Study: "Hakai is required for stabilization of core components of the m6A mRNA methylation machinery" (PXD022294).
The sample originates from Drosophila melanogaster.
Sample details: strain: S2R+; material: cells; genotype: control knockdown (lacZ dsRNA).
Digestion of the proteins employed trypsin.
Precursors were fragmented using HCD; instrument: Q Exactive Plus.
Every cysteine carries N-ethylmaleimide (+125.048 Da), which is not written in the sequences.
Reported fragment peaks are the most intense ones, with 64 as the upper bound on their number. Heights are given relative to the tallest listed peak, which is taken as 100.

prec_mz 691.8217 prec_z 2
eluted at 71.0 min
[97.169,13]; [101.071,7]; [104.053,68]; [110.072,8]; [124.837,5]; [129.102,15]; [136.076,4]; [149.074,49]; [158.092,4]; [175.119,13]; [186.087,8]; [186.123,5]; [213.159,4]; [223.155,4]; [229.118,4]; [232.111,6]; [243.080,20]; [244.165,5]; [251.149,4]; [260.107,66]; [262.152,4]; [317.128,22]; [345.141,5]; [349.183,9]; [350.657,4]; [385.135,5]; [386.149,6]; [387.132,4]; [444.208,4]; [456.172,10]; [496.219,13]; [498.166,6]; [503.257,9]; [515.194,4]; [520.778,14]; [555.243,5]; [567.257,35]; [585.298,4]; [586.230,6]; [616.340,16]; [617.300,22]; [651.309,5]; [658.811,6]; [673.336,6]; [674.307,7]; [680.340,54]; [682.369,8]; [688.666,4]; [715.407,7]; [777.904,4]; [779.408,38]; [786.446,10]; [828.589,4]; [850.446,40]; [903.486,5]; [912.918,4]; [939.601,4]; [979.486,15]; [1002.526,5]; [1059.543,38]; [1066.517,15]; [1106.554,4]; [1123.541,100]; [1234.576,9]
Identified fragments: y1+ = 175.119, y2+ = 262.152, y3+ = 349.183, y4+ = 496.219, y5+ = 567.257, y6+ = 680.340, y7+ = 779.408, y8+ = 850.446, y9+ = 979.486, y10+ = 1066.517, y11+ = 1123.541, b2+ = 260.107, b3+ = 317.128, y1-NH3+ = 158.092, y5-CH4SO+ = 503.257, y6-CH4SO+ = 616.340, y7-CH4SO+ = 715.407, y8-CH4SO+ = 786.446, y10-CH4SO+ = 1002.526, y11-CH4SO+ = 1059.543, y12-NH3+ = 1234.576, y12-H2O++ = 617.300, b2-NH3+ = 243.080, b4-H2O+ = 386.149, b4-NH3+ = 387.132, b5-H2O+ = 515.194, b6-H2O+ = 586.230, a2+ = 232.111, internal QG = 186.087, internal VL = 213.159, internal GSEA = 345.141, imm. Q = 101.071, imm. M = 104.053
Putative peptide: MQGSEAVLAM[+15.9949]SSR, 0.99
Modifications: oxidation on M10
Molecular formula: C54H95N17O21S2
Bonds covered: 11 of 12
Taxon: Drosophila melanogaster
Precursor neutral mass: 1381.629 Da
Residues whose order the peaks leave open: M1-Q2